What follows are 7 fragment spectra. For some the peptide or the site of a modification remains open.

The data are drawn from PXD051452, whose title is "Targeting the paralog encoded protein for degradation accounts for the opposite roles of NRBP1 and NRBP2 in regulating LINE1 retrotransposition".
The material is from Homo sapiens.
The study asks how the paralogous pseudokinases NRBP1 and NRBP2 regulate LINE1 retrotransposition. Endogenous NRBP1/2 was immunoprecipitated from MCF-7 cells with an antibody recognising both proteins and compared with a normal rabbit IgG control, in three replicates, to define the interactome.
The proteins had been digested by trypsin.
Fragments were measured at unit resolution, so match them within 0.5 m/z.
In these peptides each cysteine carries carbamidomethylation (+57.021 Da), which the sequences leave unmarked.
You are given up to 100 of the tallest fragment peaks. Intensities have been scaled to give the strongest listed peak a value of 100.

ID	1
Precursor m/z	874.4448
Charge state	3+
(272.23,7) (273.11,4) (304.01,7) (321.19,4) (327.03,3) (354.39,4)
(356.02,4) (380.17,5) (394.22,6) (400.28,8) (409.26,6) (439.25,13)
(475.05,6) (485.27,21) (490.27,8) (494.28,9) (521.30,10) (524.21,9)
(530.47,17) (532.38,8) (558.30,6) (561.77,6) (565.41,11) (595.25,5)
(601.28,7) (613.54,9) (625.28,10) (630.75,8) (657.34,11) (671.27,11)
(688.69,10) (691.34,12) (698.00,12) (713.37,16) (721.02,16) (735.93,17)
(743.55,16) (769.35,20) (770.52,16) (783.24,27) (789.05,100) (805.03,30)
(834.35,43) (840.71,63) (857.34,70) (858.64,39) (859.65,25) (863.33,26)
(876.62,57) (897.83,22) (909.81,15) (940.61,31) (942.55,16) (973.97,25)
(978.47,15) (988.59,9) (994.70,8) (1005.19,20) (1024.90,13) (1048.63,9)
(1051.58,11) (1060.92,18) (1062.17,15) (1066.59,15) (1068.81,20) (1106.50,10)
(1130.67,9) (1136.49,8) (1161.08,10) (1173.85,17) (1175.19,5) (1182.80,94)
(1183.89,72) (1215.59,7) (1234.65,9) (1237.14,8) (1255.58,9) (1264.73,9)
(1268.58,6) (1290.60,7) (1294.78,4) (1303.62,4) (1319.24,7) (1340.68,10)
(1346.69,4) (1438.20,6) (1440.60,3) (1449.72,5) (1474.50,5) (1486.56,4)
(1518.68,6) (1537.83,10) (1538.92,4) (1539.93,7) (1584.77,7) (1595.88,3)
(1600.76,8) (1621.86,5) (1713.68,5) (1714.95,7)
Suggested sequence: EKPEEESLAAPTW(+31.99)LVHLQQVER, 30%
Peaks accounted for:
- y2, 304.01
- y11, 1440.60
- y11++, 721.02
- y12, 1537.83
- y12++, 769.35
- y13++, 805.03
- y14++, 840.71
- y16++, 940.61
- y17++, 1005.19
- y20++, 1182.80
- y20+++, 789.05
- b8, 942.55
- b15++, 857.34
- b18+++, 698.00
- b5-H2O, 595.25
- b10-H2O, 1066.59
- y12 isotope, 1538.92

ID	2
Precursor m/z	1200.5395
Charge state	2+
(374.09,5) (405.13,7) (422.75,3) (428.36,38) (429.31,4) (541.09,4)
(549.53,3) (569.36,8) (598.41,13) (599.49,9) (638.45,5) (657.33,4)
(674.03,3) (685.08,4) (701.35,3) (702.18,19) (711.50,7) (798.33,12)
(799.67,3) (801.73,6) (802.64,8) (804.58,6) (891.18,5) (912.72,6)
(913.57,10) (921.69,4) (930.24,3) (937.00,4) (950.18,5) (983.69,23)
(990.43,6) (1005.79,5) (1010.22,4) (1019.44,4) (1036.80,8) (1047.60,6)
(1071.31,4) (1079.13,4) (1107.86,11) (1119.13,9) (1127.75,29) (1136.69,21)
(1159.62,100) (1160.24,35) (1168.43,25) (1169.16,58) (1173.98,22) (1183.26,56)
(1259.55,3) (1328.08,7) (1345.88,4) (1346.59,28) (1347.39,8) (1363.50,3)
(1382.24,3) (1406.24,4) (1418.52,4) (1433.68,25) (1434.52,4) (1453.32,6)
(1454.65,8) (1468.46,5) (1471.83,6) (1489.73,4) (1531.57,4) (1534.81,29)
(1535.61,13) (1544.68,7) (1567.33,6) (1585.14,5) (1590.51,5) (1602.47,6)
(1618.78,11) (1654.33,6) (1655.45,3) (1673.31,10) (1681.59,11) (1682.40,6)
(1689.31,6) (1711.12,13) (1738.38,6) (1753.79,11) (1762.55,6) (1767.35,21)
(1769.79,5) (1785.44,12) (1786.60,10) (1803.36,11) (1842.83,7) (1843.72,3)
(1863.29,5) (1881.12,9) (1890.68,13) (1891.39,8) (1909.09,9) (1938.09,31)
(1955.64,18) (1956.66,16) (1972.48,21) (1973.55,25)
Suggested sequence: QDMEQAM(+31.99)TSSEM(+15.99)ANSLGLPALK, 90%
Peaks accounted for:
- y4, 428.36
- y6, 598.41
- y7, 711.50
- y8, 798.33
- y9, 912.72
- y10, 983.69
- y12, 1259.55
- y13, 1346.59
- y13++, 674.03
- y14, 1433.68
- y15, 1534.81
- y20++, 1079.13
- y21++, 1136.69
- b14, 1602.47
- b8-NH3, 950.18
- b18-NH3, 1955.64
- y4 isotope, 429.31
- y13 isotope, 1347.39
- y14 isotope, 1434.52
- y15 isotope, 1535.61
- b18-NH3 isotope, 1956.66

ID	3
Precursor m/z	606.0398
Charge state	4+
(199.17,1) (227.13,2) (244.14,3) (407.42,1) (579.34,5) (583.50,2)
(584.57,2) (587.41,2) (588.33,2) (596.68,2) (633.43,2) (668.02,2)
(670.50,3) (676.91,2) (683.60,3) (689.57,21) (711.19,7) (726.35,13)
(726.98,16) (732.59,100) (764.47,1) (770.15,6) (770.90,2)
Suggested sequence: LLEGEESRLESGM(+15.99)QNM(+15.99)SIHTK, 30%
Peaks accounted for:
- y15+++, 584.57
- y17+++, 670.50
- y20+++, 770.15
- y19-H2O+++, 726.35
- y18+++ or y12-NH3++, 689.57
- y6 or y19+++, 732.59

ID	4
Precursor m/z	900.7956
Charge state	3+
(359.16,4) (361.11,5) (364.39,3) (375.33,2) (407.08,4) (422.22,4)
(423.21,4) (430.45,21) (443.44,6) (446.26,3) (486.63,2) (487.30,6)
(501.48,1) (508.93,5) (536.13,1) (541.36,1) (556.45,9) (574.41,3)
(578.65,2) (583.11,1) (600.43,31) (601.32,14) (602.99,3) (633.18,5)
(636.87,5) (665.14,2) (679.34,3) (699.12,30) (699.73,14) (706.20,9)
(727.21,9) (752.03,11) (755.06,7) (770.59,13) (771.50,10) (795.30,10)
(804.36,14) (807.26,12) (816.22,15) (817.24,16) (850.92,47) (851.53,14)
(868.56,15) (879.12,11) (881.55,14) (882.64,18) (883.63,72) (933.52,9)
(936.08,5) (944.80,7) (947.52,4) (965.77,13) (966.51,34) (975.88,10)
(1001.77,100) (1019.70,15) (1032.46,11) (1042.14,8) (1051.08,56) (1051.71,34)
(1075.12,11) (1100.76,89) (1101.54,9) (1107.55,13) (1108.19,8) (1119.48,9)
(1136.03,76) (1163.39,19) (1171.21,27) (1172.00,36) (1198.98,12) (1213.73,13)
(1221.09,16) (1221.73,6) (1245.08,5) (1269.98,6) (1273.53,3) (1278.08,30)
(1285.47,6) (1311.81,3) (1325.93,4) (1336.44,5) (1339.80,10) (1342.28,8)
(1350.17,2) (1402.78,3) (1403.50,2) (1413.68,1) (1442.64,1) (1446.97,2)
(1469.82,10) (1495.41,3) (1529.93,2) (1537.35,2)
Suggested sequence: (+42.01)-NAMQIVGFM(+15.99)DHEAESVLAVVAAVLK, 75%
Peaks accounted for:
- y4, 430.45
- y5, 501.48
- y8, 770.59
- y9, 883.63
- y12, 1198.98
- y13, 1269.98
- y21++, 1107.55
- b4, 487.30
- b13++, 752.03
- b20++, 1100.76
- b21++, 1136.03
- b23++, 1221.09
- b24++, 1278.08
- y16-H2O++, 817.24
- b9-H2O, 1032.46
- b15-H2O++, 850.92
- y6 or b5, 600.43
- y10-NH3 or b17++, 965.77
- y19++ or b18++, 1001.77
- b19++ or y20++, 1051.08
- y22++ or b22++, 1172.00

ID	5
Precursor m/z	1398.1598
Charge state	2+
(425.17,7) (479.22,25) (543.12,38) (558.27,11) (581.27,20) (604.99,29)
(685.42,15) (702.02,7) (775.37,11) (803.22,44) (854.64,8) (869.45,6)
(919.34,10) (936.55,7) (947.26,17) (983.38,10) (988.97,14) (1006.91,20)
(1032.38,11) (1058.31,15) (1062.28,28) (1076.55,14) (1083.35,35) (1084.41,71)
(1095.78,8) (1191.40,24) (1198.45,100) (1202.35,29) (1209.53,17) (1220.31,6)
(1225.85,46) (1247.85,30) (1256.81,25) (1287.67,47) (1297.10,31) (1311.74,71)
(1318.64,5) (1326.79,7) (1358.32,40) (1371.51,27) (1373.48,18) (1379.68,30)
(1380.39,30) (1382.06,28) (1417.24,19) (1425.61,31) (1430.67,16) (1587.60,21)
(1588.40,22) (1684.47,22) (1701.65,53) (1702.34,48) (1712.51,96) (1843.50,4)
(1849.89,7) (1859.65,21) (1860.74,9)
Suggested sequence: SDSVTDSGPTFNYLLDM(+15.99)PLW(+15.99)YLTK, 30%; alternatively SDSVTDSGPTFNYLLDM(+15.99)P(+15.99)LWYLTK, 10%
The fragments leave the site open.
Peaks accounted for (first sequence):
- y7, 936.55
- y8, 1083.35
- y9, 1198.45
- y10, 1311.74
- y12, 1587.60
- y13, 1701.65
- y18++, 1095.78
- y22++, 1297.10
- b6, 604.99
- b10, 947.26
- b13, 1371.51
- b16, 1712.51
- b17, 1859.65
- b12-NH3, 1191.40
- a10 or y7-NH3, 919.34
- y12 isotope, 1588.40
- b17 isotope, 1860.74

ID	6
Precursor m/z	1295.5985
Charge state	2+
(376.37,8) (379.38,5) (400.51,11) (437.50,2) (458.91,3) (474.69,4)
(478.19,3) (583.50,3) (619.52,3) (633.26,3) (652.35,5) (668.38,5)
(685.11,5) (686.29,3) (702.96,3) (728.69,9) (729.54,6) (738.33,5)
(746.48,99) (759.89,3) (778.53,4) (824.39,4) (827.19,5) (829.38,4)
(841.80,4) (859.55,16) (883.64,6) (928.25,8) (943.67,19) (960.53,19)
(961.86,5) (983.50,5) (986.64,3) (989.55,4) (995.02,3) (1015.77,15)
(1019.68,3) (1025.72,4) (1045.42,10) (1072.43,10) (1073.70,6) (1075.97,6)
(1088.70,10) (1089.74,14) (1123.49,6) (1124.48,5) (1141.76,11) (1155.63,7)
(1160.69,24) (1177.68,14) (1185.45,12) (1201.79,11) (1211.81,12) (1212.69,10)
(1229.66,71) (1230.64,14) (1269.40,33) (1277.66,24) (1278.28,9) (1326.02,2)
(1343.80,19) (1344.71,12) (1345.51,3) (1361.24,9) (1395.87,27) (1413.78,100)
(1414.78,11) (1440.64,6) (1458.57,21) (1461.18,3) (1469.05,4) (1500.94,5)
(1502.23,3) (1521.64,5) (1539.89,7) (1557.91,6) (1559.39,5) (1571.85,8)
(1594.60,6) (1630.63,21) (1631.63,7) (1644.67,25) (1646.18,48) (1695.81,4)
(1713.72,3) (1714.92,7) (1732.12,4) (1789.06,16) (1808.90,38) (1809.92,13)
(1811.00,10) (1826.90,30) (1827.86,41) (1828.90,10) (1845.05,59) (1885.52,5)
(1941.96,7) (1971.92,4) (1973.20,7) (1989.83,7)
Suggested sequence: AVSEDVSNGSSGSPSPGDTLPW(+31.99)NLGK, 80%
Peaks accounted for:
- y6, 746.48
- y8, 960.53
- y11, 1229.66
- y13, 1413.78
- y14, 1500.94
- y15, 1557.91
- y16, 1644.67
- y18, 1789.06
- y21++, 1045.42
- b13, 1177.68
- b16, 1458.57
- b18, 1630.63
- b20, 1845.05
- b21, 1941.96
- y11-H2O, 1211.81
- y13-H2O, 1395.87
- y15-H2O, 1539.89
- y20-H2O, 1971.92
- y24-H2O++, 1201.79
- b6-H2O, 583.50
- b12-H2O, 1072.43
- b12-NH3, 1073.70
- b13-NH3, 1160.69
- b15-H2O, 1343.80
- b16-H2O, 1440.64
- b20-H2O, 1826.90
- b20-NH3, 1827.86
- y7 or b9, 859.55
- y11 isotope, 1230.64
- y13 isotope, 1414.78
- b18 isotope, 1631.63
- b20-NH3 isotope, 1828.90

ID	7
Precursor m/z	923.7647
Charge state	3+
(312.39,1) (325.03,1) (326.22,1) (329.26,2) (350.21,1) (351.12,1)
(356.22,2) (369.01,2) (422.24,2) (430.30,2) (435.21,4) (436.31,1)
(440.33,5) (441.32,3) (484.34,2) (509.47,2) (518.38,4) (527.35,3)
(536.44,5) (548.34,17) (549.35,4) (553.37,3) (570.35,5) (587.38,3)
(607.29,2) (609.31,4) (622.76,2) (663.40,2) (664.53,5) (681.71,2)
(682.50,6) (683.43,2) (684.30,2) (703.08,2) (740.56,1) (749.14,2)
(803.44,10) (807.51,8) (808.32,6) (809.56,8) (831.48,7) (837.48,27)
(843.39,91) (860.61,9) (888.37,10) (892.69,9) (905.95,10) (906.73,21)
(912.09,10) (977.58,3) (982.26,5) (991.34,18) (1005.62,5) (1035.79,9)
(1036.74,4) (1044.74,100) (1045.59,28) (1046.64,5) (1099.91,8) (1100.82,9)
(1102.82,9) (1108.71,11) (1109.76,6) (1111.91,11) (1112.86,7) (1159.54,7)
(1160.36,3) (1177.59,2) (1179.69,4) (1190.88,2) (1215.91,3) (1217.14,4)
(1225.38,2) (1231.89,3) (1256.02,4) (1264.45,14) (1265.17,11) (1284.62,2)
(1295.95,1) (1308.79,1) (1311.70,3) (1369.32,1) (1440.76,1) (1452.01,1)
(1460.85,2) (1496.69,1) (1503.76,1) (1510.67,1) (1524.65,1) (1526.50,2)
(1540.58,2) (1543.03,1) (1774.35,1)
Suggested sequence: ELPLTQP(+15.99)PSAHSSITSGSCPGTPEM(+15.99)R, 25%; alternatively ELPLTQPP(+15.99)SAHSSITSGSCPGTPEM(+15.99)R, 25%; alternatively ELPLTQPPSAH(+15.99)SSITSGSCPGTPEM(+15.99)R, 10%; alternatively ELPLTQPPSAHSSITSGSCP(+15.99)GTPEM(+15.99)R, 5%
The fragments leave the site open.
Peaks accounted for (first sequence):
- y4, 548.34
- y7, 803.44
- y20++, 1044.74
- y21++, 1108.71
- y24++, 1264.45
- y24+++, 843.39
- b6, 682.50
- b8, 892.69
- b13++, 681.71
- b22++, 1111.91
- y20-H2O++, 1035.79
- y25-H2O++, 1311.70
- b5-H2O, 536.44
- b6-H2O, 664.53
- b22-H2O++, 1102.82
- y24-H2O+++ or y24-NH3+++, 837.48
- y16++ or b17++, 860.61
- y21-H2O++ or y21-NH3++, 1099.91
- y4 isotope, 549.35
- b6 isotope, 683.43